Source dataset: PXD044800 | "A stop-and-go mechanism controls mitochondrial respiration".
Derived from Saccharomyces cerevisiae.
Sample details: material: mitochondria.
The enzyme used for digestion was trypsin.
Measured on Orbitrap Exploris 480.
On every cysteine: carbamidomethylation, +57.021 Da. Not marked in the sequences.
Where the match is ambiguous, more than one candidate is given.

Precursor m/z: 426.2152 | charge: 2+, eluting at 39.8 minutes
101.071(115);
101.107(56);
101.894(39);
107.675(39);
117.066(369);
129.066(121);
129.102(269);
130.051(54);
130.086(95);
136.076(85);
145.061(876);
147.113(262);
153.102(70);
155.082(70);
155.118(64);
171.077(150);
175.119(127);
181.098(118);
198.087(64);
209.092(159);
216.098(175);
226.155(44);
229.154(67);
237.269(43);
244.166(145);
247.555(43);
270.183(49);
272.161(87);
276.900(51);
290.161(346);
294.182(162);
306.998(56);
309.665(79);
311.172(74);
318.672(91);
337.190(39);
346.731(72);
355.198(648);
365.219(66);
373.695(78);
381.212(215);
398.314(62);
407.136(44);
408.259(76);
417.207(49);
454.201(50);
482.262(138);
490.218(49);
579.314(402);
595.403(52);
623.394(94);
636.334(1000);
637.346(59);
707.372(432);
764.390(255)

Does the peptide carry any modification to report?
Modifications to report: none.

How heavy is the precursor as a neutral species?
From (m/z − 1.00728) × 2 we get 850.416 Da.

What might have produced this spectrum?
{"SGAGPTSFK": "confident, 99%"}

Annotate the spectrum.
147.113 y1, 294.182 y2, 381.212 y3, 482.262 y4, 579.314 y5, 290.161 y5++, 636.334 y6, 318.672 y6++, 707.372 y7, 764.390 y8, 145.061 b2, 216.098 b3, 129.102 y1-H2O, 130.086 y1-NH3, 309.665 y6-H2O++, 373.695 y8-H2O++, 198.087 b3-H2O, 117.066 a2, 417.207 parent-H2O++, 101.071 internal-GA-CO, 129.066 internal-GA, 155.082 internal-GP, 101.107 imm. K

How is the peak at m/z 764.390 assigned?
m/z 764.390 is due to y8, that is, the last 8 residues (GAGPTSFK), charge 1+.

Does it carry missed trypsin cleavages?
No.